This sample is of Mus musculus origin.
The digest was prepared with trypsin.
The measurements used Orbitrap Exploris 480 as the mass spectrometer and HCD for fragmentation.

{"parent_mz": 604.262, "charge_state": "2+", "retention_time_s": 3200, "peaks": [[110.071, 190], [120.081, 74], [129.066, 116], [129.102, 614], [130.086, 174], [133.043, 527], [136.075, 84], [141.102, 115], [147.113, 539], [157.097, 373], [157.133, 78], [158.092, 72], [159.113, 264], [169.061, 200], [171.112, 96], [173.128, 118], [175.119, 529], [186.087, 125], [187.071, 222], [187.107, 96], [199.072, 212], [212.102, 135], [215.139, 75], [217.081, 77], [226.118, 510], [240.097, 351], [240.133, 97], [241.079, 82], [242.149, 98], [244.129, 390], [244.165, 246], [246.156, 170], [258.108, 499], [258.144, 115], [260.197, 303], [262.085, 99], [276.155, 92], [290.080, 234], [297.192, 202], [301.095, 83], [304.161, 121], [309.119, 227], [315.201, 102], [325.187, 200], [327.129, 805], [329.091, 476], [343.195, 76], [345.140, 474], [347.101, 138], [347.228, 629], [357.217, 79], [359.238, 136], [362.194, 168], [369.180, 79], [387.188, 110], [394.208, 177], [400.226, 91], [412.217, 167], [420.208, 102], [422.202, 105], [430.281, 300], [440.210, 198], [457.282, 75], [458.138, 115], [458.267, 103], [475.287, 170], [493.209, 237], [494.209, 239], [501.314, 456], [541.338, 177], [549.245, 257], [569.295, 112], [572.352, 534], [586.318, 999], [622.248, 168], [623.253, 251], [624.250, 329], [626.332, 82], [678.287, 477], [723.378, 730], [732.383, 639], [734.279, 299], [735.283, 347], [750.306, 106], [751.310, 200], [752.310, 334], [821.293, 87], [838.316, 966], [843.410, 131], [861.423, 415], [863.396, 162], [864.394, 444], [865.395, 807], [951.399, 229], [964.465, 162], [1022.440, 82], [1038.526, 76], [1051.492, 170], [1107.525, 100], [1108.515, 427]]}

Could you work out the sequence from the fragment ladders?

With m/z 604.262 and charge 2+, the precursor has a neutral mass of 1206.509 Da.

y series, reading in from the C-terminus, initial value water plus a proton (19.018):
y1 175.119: +156.101 = R
y2 246.156: +71.037 = A
y3 359.238: +113.082 = L/I
y4 430.281: +71.043 = A
y5 501.314: +71.033 = A
y6 572.352: +71.038 = A
y7 732.383: +160.031 = C(+57.02)
y8 861.423: +129.040 = E
MH+ minus the last y ion: 346.09 = possibly C(+57.02) + W (order not shown)

b-ion series, N-terminus onward, starting at 1.007 (a proton):
b? 187.071: +186.064 = possibly W, or A + D, or E + G (order not shown)
b? 347.101: +160.030 = C(+57.02)

Together the steps give [186.064]C(+57.02)EC(+57.02)AAALAR, with each open stretch written as its mass. L is written for L/I.

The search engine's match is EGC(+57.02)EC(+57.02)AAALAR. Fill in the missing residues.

Gap 186.064 -> EG (186.064)
Whole peptide: calculated 1206.512 Da, measured 1206.509.

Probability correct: 99%
Fragment matches: y(7) (732.383) | y(6) (572.352) | y(1) (175.119) | immonium C(cam) (133.043) | b(3)-18 (329.091) | y(5) (501.314) | y(8) (861.423) | y(4) (430.281) | b(2) (187.071) | b(2)-18 (169.061) | y(2) (246.156) | b(3) (347.101) | y(3) (359.238) | y(8)-18 (843.410) | b(4)-18 (458.138) | y(1)-17 (158.092)
Probably co-isolated: EGALC(+57.02)EENMR, 2+, precursor 604.75. Ions: b(3) (258.108) | y(4) (549.245) | y(5) (678.287) | y(6) (838.316) | y(7) (951.399) | y(8) (1022.440)